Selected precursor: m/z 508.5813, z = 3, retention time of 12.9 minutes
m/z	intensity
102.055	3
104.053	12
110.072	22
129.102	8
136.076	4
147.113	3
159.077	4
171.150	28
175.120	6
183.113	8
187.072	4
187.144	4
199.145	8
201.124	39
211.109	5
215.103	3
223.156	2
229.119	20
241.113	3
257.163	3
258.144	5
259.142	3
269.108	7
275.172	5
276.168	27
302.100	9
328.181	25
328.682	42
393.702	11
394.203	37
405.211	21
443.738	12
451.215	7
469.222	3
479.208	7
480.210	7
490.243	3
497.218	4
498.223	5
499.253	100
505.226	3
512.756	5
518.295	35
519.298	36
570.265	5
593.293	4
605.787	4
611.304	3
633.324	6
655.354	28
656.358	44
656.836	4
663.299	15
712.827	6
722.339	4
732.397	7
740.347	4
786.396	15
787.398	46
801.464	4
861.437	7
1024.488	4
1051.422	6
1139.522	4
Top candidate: VVDADYEVKDDQK
ID confidence: 90%
Chemical formula: C65H102N16O26 | Monoisotopic mass: 1522.7151 Da | Mass error: +4.6 ppm | Intensity explained: 16% | Backbone bonds with an ion: 11 of 12 | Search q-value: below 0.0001 | Order taken from the database: none
Assigned peaks:
- a2, 171.15
- b6, 663.30
- y1-H2O, 129.10
- b2, 199.15
- y7, 861.44
- y6, 732.40
- y5, 633.32
- y12++, 712.83
- y2-NH3, 258.14
- y9++, 570.27
- y8++, 512.76
- y2, 275.17
- y9, 1139.52
- y8, 1024.49
- y10++, 605.79
- Y immonium, 136.08
- y1, 147.11
- E immonium, 102.06
- y2-H2O, 257.16
- y4, 505.23
Probably co-isolated: EVMHIETR, 2+, precursor 507.76. Ions: y1 175.12, b2 229.12, y2 276.17, y3 405.21, b4 497.22, y4 518.30, y5 655.35, y6 786.40

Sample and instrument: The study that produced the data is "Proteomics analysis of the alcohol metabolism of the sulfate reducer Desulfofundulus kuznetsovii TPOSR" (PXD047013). The sample was obtained from Desulfofundulus sp. TPOSR. Sample conditions: strain: TPOSR (DSM 110707); genome: GCF_011393055.1; material: cells; treatment: lactate (20 mM) as electron donor; time: mid-exponential phase. The protease here was trypsin. How were the spectra acquired? On Orbitrap Exploris 480, using HCD.